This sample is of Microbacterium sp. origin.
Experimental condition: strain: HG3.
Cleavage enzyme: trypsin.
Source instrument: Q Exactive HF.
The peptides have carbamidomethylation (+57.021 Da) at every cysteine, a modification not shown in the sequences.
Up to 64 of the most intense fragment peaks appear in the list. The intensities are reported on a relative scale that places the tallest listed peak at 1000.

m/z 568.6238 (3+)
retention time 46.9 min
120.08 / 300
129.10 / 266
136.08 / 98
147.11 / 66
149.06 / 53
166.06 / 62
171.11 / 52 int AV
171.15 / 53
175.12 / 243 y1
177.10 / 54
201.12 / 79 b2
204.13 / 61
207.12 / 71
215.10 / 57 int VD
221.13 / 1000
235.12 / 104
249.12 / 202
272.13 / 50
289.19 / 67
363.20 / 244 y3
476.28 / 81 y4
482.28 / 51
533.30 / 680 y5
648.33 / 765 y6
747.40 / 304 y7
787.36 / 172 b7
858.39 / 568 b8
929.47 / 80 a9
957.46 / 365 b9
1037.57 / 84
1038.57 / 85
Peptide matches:
1. LSEDRADAVVDGLTSR - high, 99%
Modified residues: none
Formula: C69H118N22O28
Matched intensity: 58%
Bond coverage: 9 of 15
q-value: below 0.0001